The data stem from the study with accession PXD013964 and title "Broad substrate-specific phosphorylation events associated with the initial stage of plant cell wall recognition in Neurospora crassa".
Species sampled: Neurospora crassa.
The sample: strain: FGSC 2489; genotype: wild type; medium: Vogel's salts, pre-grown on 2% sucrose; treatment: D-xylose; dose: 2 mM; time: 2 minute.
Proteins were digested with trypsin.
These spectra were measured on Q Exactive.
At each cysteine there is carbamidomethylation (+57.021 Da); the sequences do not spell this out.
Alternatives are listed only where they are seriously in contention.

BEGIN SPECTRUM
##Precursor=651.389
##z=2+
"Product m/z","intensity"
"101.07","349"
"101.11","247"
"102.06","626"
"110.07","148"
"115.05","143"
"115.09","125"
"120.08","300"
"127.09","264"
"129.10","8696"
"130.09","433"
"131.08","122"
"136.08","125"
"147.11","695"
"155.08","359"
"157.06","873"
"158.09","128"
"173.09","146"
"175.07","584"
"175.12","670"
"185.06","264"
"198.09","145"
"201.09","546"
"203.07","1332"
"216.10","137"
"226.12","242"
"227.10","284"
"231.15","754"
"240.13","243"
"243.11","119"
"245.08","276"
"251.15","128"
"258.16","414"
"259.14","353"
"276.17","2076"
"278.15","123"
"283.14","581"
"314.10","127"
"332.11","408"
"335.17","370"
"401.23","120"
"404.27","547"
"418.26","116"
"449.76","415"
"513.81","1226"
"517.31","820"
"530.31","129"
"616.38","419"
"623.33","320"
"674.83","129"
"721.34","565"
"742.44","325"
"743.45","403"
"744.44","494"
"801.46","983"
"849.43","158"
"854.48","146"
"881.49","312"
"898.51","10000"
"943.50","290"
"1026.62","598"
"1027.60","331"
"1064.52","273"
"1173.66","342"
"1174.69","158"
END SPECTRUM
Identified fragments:
mz,ion
175.12,y1+
517.31,y5+
616.38,y6+
744.44,y7+
801.46,y8+
401.23,y8++
898.51,y9+
449.76,y9++
1173.66,y11+
276.17,b2+
404.27,b3+
1026.62,b10+
513.81,b10++
158.09,y1-NH3+
881.49,y9-NH3+
258.16,b2-H2O+
259.14,b2-NH3+
101.11,a1+
127.09,PG-CO internal
155.08,PG internal
173.09,AT internal
283.14,PGQ internal
101.07,imm(Q)
120.08,imm(F)
Suggested sequence: KFKPGQVGLATR (0.99)
Mods: none
Intensity explained: 51%
Bond coverage: 9 of 11
Species: Neurospora crassa
Measured neutral mass: 1300.763 Da
Order not fixed by the main ion series: G8-A10